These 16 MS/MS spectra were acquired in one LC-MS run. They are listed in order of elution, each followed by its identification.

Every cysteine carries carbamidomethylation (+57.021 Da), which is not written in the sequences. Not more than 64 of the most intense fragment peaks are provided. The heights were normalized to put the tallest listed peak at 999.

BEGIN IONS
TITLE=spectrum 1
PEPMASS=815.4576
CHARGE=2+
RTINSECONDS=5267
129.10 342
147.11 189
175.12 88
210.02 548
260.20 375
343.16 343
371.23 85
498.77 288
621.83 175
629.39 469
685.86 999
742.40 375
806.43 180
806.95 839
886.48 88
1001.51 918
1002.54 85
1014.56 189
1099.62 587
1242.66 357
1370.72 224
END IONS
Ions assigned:
- 147.11: y1 +K
- 260.20: y2 +L
- 629.39: y5 +LQQ
- 1014.56: y9
- 886.48: b8
- 1001.51: b9 +D
- 1242.66: b11 +LQ
- 621.83: b11++
- 1370.72: b12 +Q
- 685.86: b12++
- 742.40: b13++ +L
- 129.10: y1-H2O
- 371.23: y3-NH3
- 498.77: y9-H2O++
- 806.95: prec-NH3++
Ranked matches:
* RSKPFAAQDLQQLK [90%]
Chemical formula: C72H120N22O21
Matched intensity: 76%
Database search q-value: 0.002
Taxon: Pseudomonas putida

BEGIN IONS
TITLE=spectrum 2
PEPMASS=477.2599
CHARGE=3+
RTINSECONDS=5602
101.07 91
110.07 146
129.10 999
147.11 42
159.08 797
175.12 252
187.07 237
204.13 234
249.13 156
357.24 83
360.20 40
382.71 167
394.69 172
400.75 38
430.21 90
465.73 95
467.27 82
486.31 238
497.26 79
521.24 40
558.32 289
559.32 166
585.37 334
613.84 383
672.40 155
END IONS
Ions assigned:
- 147.11: y1 +K
- 204.13: y2 +G
- 559.32: y6
- 672.40: y7 +L
- 400.75: y8++ +K
- 558.32: y11++ +DSL
- 187.07: b2 +DA
- 129.10: y1-H2O
- 613.84: y12-NH3++
- 159.08: a2
- 101.07: Imm-Q
Ranked matches:
* DAQDSLKLAQGVGK [99%]
Chemical formula: C60H104N18O22
Matched intensity: 63%
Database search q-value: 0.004
Taxon: Pseudomonas putida

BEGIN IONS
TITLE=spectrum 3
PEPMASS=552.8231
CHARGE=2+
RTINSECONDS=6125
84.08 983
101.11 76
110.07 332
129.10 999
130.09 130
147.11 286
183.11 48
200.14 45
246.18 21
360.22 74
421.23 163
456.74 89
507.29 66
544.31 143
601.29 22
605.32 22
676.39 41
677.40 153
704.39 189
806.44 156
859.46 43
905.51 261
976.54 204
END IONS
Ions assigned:
- 147.11: y1 +K
- 246.18: y2 +V
- 360.22: y3 +N
- 507.29: y4 +F
- 677.40: y6 +GL
- 806.44: y7 +E
- 905.51: y8 +V
- 976.54: y9 +A
- 200.14: b2 +KA
- 859.46: b8
- 129.10: y1-H2O
- 130.09: y1-NH3
- 183.11: b2-NH3
- 421.23: b8-H2O++
- 101.11: a1
- 544.31: prec-NH3++
- 84.08: Imm-K-NH3
Ranked matches:
* KAVEGLFNVK [99%]
Chemical formula: C51H85N13O14
Matched intensity: 85%
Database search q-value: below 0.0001
Taxon: Pseudomonas putida

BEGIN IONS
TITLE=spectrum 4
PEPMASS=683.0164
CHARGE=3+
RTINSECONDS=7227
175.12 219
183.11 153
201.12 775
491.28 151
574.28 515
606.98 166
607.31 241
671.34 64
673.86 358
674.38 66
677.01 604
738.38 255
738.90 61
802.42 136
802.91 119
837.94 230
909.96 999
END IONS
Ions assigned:
- 175.12: y1 +R
- 491.28: y8++
- 673.86: y11++ +HLD
- 738.38: y12++ +E
- 802.42: y13++ +Q
- 837.94: y14++ +A
- 909.96: y16++ +GS
- 606.98: y16+++
- 201.12: a2
- 677.01: prec-H2O+++
- 607.31: y16+++ M+1
Ranked matches:
* EVGSAQEHLDSIEAHLRR [90%]
Chemical formula: C85H139N29O30
Matched intensity: 81%
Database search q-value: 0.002
Taxon: Pseudomonas putida

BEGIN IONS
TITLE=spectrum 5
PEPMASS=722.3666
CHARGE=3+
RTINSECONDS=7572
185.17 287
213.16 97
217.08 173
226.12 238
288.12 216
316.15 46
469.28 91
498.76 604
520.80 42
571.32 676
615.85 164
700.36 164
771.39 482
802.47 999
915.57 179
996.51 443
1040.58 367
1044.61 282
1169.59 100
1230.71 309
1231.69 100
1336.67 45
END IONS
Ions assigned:
- 571.32: y5
- 700.36: y6 +E
- 771.39: y7 +A
- 996.51: y9 +PQ
- 498.76: y9++
- 1336.67: y13
- 217.08: b2 +TD
- 288.12: b3 +A
- 1169.59: b11
- 226.12: internal PQ
Ranked matches:
* TDALNWKPAATPQAEPIEGR [90%]
Chemical formula: C95H149N27O31
Matched intensity: 51%
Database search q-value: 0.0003
Taxon: Pseudomonas putida

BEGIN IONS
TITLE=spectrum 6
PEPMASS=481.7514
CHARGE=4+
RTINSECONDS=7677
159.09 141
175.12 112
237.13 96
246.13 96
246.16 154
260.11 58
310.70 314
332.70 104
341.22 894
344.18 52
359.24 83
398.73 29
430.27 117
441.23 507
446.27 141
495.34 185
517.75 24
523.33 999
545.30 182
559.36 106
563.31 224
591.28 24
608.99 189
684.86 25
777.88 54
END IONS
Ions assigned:
- 175.12: y1 +R
- 246.16: y2 +A
- 359.24: y3 +I
- 430.27: y4 +A
- 545.30: y5 +D
- 608.99: y17+++
- 237.13: b2 +VH
- 517.75: b10++
- 591.28: b11++ +F
Ranked matches:
* VHSMTGVGQHFVVDAIAR [99%]
Chemical formula: C84H134N26O24S
Matched intensity: 20%
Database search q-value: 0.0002
Taxon: Pseudomonas putida

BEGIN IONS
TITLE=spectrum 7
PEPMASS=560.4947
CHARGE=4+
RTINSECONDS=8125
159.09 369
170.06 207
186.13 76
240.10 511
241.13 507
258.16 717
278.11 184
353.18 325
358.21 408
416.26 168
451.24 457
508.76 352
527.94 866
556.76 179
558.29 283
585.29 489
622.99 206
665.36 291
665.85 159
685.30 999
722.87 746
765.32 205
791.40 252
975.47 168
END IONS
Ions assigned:
- 416.26: y4
- 975.47: y9
- 556.76: y10++ +H
- 685.30: y12++ +PC
- 765.32: y13++ +C
- 258.16: a2
- 278.11: internal GGY
- 159.09: Imm-W
Ranked matches:
* WVGGYFCPCHGSHYDLAGR [90%]
Chemical formula: C100H135N29O27S2
Matched intensity: 33%
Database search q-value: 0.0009
Taxon: Pseudomonas putida

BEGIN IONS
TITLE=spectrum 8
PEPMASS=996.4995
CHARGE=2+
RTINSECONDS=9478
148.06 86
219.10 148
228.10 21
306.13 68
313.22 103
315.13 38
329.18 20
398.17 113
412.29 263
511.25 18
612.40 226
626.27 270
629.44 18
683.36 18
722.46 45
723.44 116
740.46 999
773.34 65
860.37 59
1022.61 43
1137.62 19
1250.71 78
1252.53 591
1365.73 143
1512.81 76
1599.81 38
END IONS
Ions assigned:
- 148.06: y1 +E
- 219.10: y2 +A
- 306.13: y3 +S
- 1252.53: y12
- 313.22: b3 +KAI
- 412.29: b4 +V
- 612.40: b6 +SL
- 740.46: b7 +Q
- 1137.62: b11
- 1250.71: b12 +L
- 1365.73: b13 +D
- 683.36: b13++
- 1512.81: b14 +F
- 722.46: b7-H2O
- 723.44: b7-NH3
- 329.18: internal SLQ
- 398.17: internal PGQD
- 511.25: internal PGQDL
- 626.27: internal PGQDLD
Ranked matches:
* KAIVSLQPGQDLDFSSSAE [98%]
Chemical formula: C86H138N22O32
Matched intensity: 92%
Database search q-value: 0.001
Taxon: Pseudomonas putida

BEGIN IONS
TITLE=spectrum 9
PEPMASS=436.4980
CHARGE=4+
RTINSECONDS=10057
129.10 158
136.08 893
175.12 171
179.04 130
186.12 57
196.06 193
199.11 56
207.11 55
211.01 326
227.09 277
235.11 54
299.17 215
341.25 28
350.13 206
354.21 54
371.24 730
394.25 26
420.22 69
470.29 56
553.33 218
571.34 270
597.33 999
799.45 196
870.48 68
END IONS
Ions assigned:
- 175.12: y1 +R
- 371.24: y3 +PV
- 186.12: y3++
- 597.33: y5 +PE
- 299.17: y5++
- 341.25: b3 +KLV
- 470.29: b4 +E
- 571.34: b5 +T
- 799.45: b7 +LD
- 870.48: b8 +A
- 354.21: y3-NH3
- 553.33: b5-H2O
- 207.11: internal AY-CO
- 235.11: internal AY
- 350.13: internal DAY
- 136.08: Imm-Y
Ranked matches:
* KLVETLDAYIPEPVR [99%]
Chemical formula: C80H131N19O24
Matched intensity: 78%
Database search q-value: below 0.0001
Taxon: Pseudomonas putida

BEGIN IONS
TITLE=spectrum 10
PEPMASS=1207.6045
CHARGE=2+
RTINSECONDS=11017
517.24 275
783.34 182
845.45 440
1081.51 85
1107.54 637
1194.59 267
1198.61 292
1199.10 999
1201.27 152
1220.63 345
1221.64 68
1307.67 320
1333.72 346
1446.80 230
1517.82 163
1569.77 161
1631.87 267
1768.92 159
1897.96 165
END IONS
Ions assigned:
- 845.45: y8
- 1107.54: y10 +FD
- 1220.63: y11 +I
- 1333.72: y12 +L
- 1446.80: y13 +L
- 1517.82: y14 +A
- 1631.87: y15 +N
- 1768.92: y16 +H
- 1897.96: y17 +E
- 517.24: b4
- 783.34: b6 +EH
- 1081.51: b9 +NAL
- 1194.59: b10 +L
- 1307.67: b11 +I
- 1569.77: b13 +FD
- 1198.61: prec-H2O++
- 1199.10: prec-NH3++
Ranked matches:
* KLCDEHNALLIFDEVQTGVGR [85%]
Chemical formula: C104H168N30O34S
Matched intensity: 96%
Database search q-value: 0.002
Taxon: Pseudomonas putida

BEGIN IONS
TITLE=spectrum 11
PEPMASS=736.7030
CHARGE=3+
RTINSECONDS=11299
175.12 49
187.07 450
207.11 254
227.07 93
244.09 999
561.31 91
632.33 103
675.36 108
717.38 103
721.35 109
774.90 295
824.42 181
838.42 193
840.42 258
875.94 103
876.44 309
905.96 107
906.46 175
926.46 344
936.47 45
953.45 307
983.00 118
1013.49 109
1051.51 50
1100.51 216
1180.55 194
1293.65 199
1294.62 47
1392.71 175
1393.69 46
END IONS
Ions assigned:
- 175.12: y1 +R
- 721.35: y6
- 936.47: y8 +SK
- 1051.51: y9 +D
- 1180.55: y10 +E
- 1293.65: y11 +L
- 1392.71: y12 +V
- 774.90: y14++ +GV
- 840.42: y15++ +M
- 875.94: y16++ +A
- 926.46: y17++ +T
- 983.00: y18++ +L
- 244.09: b2 +DQ
- 227.07: b2-NH3
Ranked matches:
* DQLTAMGVVLEDSKGTTTWR [99%]
Chemical formula: C94H154N26O33S
Matched intensity: 52%
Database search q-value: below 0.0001
Taxon: Pseudomonas putida

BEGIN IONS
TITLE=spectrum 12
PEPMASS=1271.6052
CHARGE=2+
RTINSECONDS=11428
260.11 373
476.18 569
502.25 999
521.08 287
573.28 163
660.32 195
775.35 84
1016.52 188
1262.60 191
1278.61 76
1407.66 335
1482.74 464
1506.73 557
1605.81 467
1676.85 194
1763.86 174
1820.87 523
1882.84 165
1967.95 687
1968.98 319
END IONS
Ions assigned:
- 502.25: y4
- 573.28: y5 +A
- 660.32: y6 +S
- 775.35: y7 +D
- 1016.52: y9 +KI
- 1278.61: y11 +FD
- 1407.66: y12 +E
- 1506.73: y13 +V
- 1605.81: y14 +V
- 1676.85: y15 +A
- 1763.86: y16 +S
- 1820.87: y17 +G
- 1967.95: y18 +F
- 260.11: b2 +VC
- 476.18: b4 +SE
- 1262.60: prec-H2O++
Ranked matches:
* VCSEVFGSAVVEFDKIDSAPEEK [99%]
Chemical formula: C111H172N26O40S
Matched intensity: 82%
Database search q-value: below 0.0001
Taxon: Pseudomonas putida

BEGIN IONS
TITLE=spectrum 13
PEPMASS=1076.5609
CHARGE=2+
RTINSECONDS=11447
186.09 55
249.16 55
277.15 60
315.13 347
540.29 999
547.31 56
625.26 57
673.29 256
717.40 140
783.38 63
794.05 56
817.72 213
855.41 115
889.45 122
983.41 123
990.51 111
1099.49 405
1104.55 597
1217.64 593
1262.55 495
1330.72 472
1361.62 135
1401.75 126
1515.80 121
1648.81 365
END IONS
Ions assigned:
- 547.31: y5
- 717.40: y7 +GI
- 889.45: y9 +GD
- 990.51: y10 +T
- 1104.55: y11 +N
- 1217.64: y12 +I
- 1330.72: y13 +L
- 1401.75: y14 +A
- 1515.80: y15 +N
- 277.15: b2 +IY
- 249.16: a2
Ranked matches:
* IYASTTNALINTGDGIGMALR [99%]
Chemical formula: C92H154N26O31S
Matched intensity: 40%
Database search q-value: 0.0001
Taxon: Pseudomonas putida

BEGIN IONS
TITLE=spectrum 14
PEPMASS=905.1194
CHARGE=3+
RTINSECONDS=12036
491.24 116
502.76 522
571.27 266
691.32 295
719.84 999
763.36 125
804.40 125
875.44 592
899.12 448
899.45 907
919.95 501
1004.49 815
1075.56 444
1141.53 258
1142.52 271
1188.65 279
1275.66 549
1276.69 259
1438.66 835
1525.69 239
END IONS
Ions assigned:
- 491.24: y4
- 691.32: y6 +AE
- 804.40: y7 +L
- 875.44: y8 +A
- 1004.49: y9 +E
- 1141.53: y10 +H
- 571.27: y10++
- 1438.66: y13 +PEA
- 719.84: y13++
- 1525.69: y14 +S
- 763.36: y14++
- 502.76: b10++
- 1075.56: b11 +A
- 1188.65: b12 +L
- 1275.66: b13 +S
- 919.95: b18++
- 899.12: prec-H2O+++
- 899.45: prec-NH3+++
Ranked matches:
* RFDSAGISLGALSPEAHEALAEAMNR [90%]
Chemical formula: C115H185N35O39S
Matched intensity: 94%
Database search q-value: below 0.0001
Taxon: Pseudomonas putida

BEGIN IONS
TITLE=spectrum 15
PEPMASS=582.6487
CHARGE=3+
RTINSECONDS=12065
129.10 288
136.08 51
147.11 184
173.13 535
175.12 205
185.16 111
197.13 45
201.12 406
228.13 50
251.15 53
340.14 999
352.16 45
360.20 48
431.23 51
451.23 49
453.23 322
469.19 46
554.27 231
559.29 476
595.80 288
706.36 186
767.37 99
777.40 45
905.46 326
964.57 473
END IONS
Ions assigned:
- 175.12: y1 +R
- 360.20: y3 +GQ
- 431.23: y4 +A
- 559.29: y6 +GA
- 706.36: y7 +F
- 777.40: y8 +A
- 905.46: y10 +GA
- 453.23: y10++
- 228.13: internal VGA
Ranked matches:
* TQTINALVGAAFGAAGQR [90%]
Chemical formula: C75H124N24O24
Matched intensity: 30%
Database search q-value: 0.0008
Taxon: Pseudomonas putida

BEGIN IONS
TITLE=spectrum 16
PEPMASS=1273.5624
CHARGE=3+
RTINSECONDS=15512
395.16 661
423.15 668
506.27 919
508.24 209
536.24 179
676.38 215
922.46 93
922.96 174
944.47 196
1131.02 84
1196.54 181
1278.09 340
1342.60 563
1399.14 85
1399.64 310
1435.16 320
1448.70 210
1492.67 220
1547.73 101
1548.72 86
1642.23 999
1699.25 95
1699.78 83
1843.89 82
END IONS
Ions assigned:
- 506.27: y4
- 676.38: y6 +GL
- 944.47: y8 +HM
- 1448.70: y12
- 1843.89: y17
- 922.46: y17++
- 1131.02: y20++ +CQE
- 1196.54: y21++ +M
- 1278.09: y22++ +Y
- 1342.60: y23++ +E
- 1399.14: y24++ +I
- 1642.23: y29++
- 423.15: b4
- 536.24: b5 +I
- 395.16: a4
- 508.24: a5
Ranked matches:
* GSDYIGDQDAIEYMCQEGPAAVFELDHMGLPFSR [90%]
Chemical formula: C166H244N42O56S3
Matched intensity: 80%
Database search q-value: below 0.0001
Taxon: Pseudomonas putida

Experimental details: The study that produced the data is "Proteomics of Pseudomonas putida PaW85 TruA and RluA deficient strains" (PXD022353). Sample species: Pseudomonas putida KT2440. Enzymatic digestion was performed using trypsin. The instrument in this experiment was LTQ Orbitrap XL.